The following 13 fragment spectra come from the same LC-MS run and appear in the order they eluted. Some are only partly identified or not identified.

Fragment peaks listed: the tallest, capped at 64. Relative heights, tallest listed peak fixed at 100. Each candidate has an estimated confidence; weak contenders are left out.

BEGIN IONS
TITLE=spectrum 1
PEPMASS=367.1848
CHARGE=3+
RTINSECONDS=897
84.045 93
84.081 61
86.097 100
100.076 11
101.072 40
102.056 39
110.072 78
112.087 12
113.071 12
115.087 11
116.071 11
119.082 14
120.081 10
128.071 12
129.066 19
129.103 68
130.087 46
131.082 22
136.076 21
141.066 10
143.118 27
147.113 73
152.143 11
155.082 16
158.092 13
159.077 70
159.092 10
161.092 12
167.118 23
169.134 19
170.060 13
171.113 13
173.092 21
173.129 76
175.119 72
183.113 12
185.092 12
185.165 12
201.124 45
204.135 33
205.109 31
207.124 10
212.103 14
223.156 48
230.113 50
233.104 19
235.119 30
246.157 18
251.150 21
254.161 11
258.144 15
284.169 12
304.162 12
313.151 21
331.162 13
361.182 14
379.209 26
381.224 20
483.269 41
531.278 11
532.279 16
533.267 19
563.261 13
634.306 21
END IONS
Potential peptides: none found

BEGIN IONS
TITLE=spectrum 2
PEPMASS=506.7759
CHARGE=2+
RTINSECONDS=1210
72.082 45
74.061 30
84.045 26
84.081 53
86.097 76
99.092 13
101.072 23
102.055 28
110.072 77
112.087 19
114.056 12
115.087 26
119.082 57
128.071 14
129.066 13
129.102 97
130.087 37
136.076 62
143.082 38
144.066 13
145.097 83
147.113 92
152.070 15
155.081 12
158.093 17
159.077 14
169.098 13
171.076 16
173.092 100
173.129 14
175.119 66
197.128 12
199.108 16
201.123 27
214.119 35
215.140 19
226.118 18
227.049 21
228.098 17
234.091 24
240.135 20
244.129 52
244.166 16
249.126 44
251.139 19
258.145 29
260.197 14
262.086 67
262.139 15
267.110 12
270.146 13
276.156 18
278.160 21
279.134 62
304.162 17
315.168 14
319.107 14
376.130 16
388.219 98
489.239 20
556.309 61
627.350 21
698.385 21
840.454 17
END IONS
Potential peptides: {"TALLGANGAQP": 0.35}
Annotated peaks: a1 74.061; immonium Q-17 84.045; immonium L/I 86.097; immonium Q 101.072; a2 145.097; b2-18 155.081; b2 173.092; y2-18 226.118; y2 244.129; y3 315.168; b8 698.385; y9 840.454

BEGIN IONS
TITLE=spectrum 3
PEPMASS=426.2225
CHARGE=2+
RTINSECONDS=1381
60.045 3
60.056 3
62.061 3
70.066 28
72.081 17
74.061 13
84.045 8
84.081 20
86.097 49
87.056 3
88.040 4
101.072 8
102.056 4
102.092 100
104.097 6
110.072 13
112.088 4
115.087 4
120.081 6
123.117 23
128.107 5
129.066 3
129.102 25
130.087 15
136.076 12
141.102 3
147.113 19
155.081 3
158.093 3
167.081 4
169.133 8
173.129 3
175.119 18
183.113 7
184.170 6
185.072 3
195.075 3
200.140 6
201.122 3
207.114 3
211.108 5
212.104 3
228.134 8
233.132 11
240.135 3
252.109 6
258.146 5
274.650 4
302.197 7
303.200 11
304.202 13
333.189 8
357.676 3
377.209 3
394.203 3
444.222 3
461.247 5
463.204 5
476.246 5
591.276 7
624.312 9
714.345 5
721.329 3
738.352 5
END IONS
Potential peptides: {"LNYQGTR": 0.90}
Annotated peaks: immonium T 74.061; immonium Q-17 84.045; immonium L/I 86.097; immonium N 87.056; immonium Q 101.072; immonium R-17 112.088; immonium Y 136.076; y1-17 158.093; y1 175.119; a2 200.140; b2-17 211.108; b2 228.134; y3 333.189; y4-17 444.222; y4 461.247; y5 624.312; y6-17 721.329; y6 738.352

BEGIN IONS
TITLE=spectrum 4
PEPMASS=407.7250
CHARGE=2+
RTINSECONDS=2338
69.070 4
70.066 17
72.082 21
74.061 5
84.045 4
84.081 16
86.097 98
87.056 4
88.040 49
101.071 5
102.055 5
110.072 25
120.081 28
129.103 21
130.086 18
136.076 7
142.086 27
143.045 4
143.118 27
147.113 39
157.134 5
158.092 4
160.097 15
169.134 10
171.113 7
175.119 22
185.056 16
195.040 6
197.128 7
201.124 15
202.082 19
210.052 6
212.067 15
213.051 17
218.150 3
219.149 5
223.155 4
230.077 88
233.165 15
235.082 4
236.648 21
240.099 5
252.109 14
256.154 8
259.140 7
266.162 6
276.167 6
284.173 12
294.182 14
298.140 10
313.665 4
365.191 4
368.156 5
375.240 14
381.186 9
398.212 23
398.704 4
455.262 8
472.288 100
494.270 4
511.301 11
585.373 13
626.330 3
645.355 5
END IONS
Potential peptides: {"DNLPVTR": 0.85}
Annotated peaks: immonium P 70.066; immonium V 72.082; immonium T 74.061; immonium L/I 86.097; immonium N 87.056; a1 88.040; y1-17 158.092; int. PV-28 169.134; y1 175.119; int. PV 197.128; int. VT 201.124; a2 202.082; b2-18 212.067; b2-17 213.051; b2 230.077; y4^2+ 236.648; y2-17 259.140; y2 276.167; y4-17 455.262; y4 472.288; y5 585.373

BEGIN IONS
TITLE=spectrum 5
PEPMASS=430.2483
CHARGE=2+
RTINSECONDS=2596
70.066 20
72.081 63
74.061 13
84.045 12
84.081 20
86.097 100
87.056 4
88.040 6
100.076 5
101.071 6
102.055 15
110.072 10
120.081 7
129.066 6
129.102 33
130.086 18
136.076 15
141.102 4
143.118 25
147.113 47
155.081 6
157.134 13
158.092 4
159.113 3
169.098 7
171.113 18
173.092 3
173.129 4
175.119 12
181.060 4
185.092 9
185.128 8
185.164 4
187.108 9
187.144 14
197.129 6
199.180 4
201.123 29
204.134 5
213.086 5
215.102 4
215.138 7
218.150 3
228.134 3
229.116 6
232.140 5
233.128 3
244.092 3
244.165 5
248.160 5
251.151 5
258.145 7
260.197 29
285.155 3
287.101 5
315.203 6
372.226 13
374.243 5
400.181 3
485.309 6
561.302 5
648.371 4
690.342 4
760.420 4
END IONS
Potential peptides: no reliable match

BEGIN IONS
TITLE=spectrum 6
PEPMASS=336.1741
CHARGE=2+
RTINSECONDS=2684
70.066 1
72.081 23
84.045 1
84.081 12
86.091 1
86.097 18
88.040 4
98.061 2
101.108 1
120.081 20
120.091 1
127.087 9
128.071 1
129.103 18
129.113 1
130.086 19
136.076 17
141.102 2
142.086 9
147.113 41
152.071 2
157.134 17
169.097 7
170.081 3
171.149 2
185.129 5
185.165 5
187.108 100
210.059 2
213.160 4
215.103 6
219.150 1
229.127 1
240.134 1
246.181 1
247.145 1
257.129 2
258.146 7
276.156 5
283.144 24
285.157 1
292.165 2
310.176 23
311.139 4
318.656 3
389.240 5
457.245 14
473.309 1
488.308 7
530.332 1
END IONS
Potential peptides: no confident match

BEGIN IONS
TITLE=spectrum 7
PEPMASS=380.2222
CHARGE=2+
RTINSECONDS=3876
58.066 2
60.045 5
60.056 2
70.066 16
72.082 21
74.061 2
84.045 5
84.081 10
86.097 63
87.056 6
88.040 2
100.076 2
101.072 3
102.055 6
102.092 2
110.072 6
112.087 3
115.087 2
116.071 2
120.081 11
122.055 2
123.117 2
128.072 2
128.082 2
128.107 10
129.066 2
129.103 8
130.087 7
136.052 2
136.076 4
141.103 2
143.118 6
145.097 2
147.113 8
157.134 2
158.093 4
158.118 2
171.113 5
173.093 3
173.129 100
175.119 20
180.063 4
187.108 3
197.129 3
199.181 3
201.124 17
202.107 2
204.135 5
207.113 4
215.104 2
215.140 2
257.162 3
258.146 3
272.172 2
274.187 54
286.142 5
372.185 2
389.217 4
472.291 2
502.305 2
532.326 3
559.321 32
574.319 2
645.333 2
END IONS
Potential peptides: {"SLGIDVR": 0.45, "SLGLDVR": 0.25}
Mass alone cannot separate the I and L versions.
Annotated peaks for the leading candidate: a1 60.045; immonium V 72.082; immonium L/I 86.097; immonium D 88.040; immonium R-17 112.087; int. LG-28 143.118; y1-17 158.093; int. LG 171.113; a2 173.129; y1 175.119; int. DV-28 187.108; b2 201.124; int. DV 215.104; y2-17 257.162; b3 258.146; y2 274.187; int. GID 286.142; y3-17 372.185; y3 389.217; y5 559.321

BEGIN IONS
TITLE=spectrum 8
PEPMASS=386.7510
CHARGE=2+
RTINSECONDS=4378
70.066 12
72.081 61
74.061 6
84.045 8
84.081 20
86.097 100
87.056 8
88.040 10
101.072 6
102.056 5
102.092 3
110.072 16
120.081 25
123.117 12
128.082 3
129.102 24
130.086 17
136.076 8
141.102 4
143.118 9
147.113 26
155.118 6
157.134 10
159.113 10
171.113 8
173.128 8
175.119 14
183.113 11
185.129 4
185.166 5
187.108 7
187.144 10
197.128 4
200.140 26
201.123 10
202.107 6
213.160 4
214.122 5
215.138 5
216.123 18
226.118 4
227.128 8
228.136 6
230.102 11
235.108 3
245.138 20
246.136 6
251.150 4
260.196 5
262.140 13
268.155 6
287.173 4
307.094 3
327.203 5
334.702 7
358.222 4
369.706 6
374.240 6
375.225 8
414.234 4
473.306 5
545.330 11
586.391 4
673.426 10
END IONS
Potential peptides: {"VSLVNIK": 0.90}
Annotated peaks: immonium V 72.081; immonium K-17 84.081; immonium L/I 86.097; immonium N 87.056; y1-18 129.102; y1-17 130.086; y1 147.113; a2 159.113; b2 187.108; y2 260.196; int. LVN 327.203; y3 374.240; int. SLVN 414.234; y4 473.306; y5 586.391; y6 673.426

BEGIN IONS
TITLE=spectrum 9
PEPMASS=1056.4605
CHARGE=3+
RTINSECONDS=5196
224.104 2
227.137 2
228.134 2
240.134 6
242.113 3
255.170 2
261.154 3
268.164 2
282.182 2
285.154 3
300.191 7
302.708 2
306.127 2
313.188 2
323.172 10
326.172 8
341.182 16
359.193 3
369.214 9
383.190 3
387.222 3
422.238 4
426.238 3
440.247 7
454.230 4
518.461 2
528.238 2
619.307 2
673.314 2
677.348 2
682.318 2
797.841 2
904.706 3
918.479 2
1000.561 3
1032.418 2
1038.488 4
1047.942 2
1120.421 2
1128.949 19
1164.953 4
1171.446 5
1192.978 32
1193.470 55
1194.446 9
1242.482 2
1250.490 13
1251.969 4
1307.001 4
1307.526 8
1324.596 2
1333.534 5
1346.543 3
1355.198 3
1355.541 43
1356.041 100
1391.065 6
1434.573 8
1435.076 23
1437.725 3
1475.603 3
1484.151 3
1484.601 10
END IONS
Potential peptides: no peptide assigned

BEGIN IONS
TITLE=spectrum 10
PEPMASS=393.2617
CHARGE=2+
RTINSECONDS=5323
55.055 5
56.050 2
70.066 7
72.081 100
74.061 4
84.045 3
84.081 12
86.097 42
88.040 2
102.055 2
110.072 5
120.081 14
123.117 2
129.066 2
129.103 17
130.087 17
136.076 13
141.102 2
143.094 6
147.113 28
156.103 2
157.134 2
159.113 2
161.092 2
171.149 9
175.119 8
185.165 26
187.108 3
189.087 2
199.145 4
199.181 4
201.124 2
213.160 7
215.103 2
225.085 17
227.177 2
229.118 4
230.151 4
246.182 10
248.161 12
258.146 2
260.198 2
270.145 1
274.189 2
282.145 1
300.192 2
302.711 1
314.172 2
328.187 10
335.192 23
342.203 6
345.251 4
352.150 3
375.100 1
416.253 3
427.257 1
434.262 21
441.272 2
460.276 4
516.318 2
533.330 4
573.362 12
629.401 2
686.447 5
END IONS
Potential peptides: {"VLLDVVK": 0.95}
Annotated peaks: immonium V 72.081; immonium K-17 84.081; immonium L/I 86.097; immonium D 88.040; y1-18 129.103; y1-17 130.087; y1 147.113; int. VV-28 171.149; a2 185.165; int. DV-28 187.108; int. VV 199.145; int. LL-28 199.181; int. LD-28 201.124; b2 213.160; int. DV 215.103; int. LL 227.177; int. LD 229.118; y2 246.182; int. DVV 314.172; int. LDV 328.187; int. LLD 342.203; y3 345.251; int. LDVV 427.257; b4 441.272; y4 460.276; y5 573.362; y6 686.447

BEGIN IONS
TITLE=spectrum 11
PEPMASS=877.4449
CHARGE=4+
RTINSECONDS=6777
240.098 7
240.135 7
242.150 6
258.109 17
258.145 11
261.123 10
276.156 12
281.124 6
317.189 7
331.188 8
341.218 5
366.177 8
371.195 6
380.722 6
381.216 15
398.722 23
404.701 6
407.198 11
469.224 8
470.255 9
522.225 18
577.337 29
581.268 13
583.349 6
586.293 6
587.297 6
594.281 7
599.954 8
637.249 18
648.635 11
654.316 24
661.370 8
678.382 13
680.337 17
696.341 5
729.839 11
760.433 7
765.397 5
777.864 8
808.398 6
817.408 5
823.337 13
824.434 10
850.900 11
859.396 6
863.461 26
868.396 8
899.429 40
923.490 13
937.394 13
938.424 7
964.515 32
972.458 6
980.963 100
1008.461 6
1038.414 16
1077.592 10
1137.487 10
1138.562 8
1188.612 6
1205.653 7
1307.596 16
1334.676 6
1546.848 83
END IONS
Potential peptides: unassigned

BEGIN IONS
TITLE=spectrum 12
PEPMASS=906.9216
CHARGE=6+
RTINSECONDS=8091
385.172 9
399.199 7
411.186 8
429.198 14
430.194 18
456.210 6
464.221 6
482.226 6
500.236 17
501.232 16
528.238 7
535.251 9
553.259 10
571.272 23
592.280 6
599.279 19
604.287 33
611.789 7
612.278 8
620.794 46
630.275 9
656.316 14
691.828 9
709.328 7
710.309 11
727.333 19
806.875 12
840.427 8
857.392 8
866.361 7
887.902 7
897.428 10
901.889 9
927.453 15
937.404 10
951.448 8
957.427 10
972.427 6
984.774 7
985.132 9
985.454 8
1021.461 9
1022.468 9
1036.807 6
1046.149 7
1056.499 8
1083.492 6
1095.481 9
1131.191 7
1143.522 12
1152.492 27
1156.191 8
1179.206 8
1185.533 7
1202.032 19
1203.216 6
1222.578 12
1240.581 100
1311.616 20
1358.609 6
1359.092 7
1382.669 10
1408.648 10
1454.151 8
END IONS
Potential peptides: unknown

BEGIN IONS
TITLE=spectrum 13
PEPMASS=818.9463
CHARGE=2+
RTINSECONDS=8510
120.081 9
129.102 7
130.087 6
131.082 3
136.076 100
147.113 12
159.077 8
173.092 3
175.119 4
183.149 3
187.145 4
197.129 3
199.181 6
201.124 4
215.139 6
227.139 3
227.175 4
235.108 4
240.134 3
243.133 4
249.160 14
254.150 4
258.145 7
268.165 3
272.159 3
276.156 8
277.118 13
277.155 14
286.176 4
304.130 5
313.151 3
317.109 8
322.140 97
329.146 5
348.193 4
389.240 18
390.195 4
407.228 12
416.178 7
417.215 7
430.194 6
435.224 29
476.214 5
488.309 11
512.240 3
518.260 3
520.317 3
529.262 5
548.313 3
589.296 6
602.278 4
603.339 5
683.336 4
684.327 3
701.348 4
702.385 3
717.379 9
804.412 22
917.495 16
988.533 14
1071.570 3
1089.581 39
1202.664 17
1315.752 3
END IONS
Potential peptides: no reliable match

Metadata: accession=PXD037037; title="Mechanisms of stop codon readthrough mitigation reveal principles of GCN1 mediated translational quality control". The study's record names Caenorhabditis elegans and Homo sapiens. The peptides come from proteins digested with trypsin. Measured on Q Exactive HF (HCD).